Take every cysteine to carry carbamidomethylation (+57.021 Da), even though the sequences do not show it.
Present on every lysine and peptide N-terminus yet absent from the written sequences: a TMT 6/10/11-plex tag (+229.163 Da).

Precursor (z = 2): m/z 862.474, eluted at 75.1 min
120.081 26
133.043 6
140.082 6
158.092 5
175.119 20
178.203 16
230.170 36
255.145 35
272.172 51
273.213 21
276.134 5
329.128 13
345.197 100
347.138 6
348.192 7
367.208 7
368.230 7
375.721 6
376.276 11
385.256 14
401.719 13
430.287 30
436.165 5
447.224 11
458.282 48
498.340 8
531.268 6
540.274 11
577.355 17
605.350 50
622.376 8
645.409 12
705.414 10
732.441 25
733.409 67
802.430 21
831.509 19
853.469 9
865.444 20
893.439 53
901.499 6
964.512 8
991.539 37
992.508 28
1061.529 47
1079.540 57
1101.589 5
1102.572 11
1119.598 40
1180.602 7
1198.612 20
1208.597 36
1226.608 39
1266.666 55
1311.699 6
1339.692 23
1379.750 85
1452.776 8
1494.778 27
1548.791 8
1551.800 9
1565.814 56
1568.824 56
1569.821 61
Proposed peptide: DLFQCVSFIIPR
Posterior probability: 0.99
Modifications: only the fixed ones
Formula: C77[13C]4H127N18[15N]O20S
Theoretical neutral mass: 1722.9330 Da
Intensity explained: 77%
Bond coverage: 11 of 11
Residues whose order the peaks leave open: none
Fragment assignments: 175.119 is y_1 +R, 272.172 is y_2 +P, 385.256 is y_3 +I, 498.340 is y_4 +I, 645.409 is y_5 +F, 732.441 is y_6 +S, 831.509 is y_7 +V, 991.539 is y_8 +C, 1119.598 is y_9 +Q, 1266.666 is y_10 +F, 1379.750 is y_11 +L, 345.197 is b_1 +D, 458.282 is b_2 +L, 605.350 is b_3 +F, 733.409 is b_4 +Q, 893.439 is b_5 +C, 992.508 is b_6 +V, 1079.540 is b_7 +S, 1226.608 is b_8 +F, 1339.692 is b_9 +I, 1452.776 is b_10 +I, 158.092 is y_1-NH3, 255.145 is y_2-NH3, 368.230 is y_3-NH3, 1101.589 is y_9-H2O, 1102.572 is y_9-NH3, 1061.529 is b_7-H2O, 1208.597 is b_8-H2O, 430.287 is a_2, 577.355 is a_3, 705.414 is a_4, 865.444 is a_5, 964.512 is a_6, 1198.612 is a_8, 1311.699 is a_9, 853.469 is p-H2O(2+), 276.134 is int FQ, 329.128 is int CVS-H2O, 347.138 is int CVS, 348.192 is int SFI, 436.165 is int FQC, 120.081 is Imm-F, 133.043 is Imm-C(cam), 230.170 is whole tag

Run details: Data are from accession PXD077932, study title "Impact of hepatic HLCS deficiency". The sample was obtained from Mus musculus. Experimental condition: run type: fraction series; material: liver; genotype: Hlcs floxed; time: 24 h fasted; tmt mix: eGFP-injected control and iCre-injected Hlcs liver knockout; fraction: 12. Digested with trypsin. Acquisition: HCD on Orbitrap Fusion Lumos.